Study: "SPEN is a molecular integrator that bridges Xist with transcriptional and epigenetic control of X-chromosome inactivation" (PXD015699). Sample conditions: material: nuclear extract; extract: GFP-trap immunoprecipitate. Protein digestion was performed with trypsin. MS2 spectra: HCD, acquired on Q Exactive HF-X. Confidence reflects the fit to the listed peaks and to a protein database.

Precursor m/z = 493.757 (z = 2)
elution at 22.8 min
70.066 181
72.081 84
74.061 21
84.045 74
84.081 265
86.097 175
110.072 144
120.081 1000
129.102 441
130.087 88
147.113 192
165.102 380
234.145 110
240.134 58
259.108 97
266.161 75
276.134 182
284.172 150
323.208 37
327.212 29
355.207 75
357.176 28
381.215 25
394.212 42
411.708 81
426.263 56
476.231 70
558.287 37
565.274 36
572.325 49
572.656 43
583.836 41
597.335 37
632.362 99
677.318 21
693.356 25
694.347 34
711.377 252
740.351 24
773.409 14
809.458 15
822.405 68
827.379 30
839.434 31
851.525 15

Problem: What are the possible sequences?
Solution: FQNELAHK
Confidence: 0.99

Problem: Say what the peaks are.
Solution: 84.045 Imm-E-H2O | 84.081 Imm-K-NH3 | 86.097 Imm-L/I | 110.072 Imm-H | 120.081 Imm-F | 129.102 y1-H2O | 130.087 y1-NH3 | 147.113 y1 | 259.108 b2-NH3 | 266.161 y2-H2O | 276.134 b2 | 284.172 y2 | 355.207 y3 | 357.176 int NEL | 411.708 y7-NH3²⁺ | 597.335 y5 | 694.347 y6-NH3 | 711.377 y6 | 839.434 y7

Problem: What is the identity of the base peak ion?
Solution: Ion: Imm-F. m/z: 120.081. Corresponds to the immonium ion of phenylalanine.